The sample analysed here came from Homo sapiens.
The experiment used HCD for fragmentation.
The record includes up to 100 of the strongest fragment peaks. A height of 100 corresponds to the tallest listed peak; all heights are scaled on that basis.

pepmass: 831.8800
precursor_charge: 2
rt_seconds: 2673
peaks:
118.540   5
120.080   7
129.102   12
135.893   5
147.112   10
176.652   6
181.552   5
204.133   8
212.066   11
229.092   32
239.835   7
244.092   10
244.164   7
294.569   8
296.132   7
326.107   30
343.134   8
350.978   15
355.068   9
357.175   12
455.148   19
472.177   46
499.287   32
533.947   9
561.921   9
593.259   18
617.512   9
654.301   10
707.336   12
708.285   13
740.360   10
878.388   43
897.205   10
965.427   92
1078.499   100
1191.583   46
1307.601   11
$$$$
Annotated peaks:
147.112 → y(1) +K
204.133 → y(2) +G
593.259 → y(5) +MEE
708.285 → y(6) +D
878.388 → y(8) +GL
965.427 → y(9) +S
1078.499 → y(10) +L
1191.583 → y(11) +I
229.092 → b(2) +NN
343.134 → b(3) +N
472.177 → b(4) +E
129.102 → y(1)-H2O
212.066 → b(2)-NH3
326.107 → b(3)-NH3
455.148 → b(4)-NH3
244.092 → NE internal
357.175 → NEI internal
Potential peptides: {"NNNEILSGLDMEEGK": "very strong"}
Chemical formula: C67H111N19O28S; Precursor mass error: -6.7 ppm; Explained intensity: 73%; Bonds covered: 10 of 14